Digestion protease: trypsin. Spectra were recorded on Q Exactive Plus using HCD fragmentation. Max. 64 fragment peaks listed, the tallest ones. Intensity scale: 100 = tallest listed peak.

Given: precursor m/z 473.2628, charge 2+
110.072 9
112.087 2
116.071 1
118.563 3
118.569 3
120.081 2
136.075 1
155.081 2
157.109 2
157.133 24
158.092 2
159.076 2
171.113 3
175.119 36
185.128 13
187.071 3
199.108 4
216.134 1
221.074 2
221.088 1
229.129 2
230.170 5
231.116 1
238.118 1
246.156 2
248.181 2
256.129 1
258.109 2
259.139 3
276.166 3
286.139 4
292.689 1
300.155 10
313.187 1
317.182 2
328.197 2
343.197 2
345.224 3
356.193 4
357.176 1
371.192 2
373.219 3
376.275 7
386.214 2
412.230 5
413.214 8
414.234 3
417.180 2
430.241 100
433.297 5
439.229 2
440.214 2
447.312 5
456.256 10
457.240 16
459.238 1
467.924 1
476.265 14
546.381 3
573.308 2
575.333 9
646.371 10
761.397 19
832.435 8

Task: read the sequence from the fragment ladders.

At charge 2+, a precursor m/z of 473.2628 gives a neutral mass of 944.511 Da.

y series, read from the C-terminus, starting from water plus a proton (19.018):
y1 175.119: +156.101 = R
y2 246.156: +71.037 = A
y3 345.224: +99.068 = V
y4 476.265: +131.041 = M
y5 575.333: +99.068 = V
y6 646.371: +71.038 = A
y7 761.397: +115.026 = D
y8 832.435: +71.038 = A
Delta mass, final y ion to intact peptide (MH+): 113.08 = L/I

Starting from a proton (1.007), the b series reads from the N-terminus:
b2 185.128: +184.121 = maybe A + L/I; order not shown
b3 300.155: +115.027 = D
b4 371.192: +71.037 = A

The peptide LADAVMVAR is the match, with a theoretical mass of 944.511 Da. The ladders do not distinguish L from I.

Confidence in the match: 0.99
Peaks accounted for: immonium R-NH3 = 112.09; y1-H2O = 157.11; a2 = 157.13; y1-NH3 = 158.09; y1 = 175.12; b2 = 185.13; y2-NH3 = 229.13; y2 = 246.16; internal ADA = 258.11; internal DAV = 286.14; b3 = 300.16; y3-NH3 = 328.20; a4 = 343.20; y3 = 345.22; internal ADAV = 357.18; b4 = 371.19; internal DAVM = 417.18; y4-NH3 = 459.24; y4 = 476.27; y5 = 575.33; y6 = 646.37; y7 = 761.40; y8 = 832.44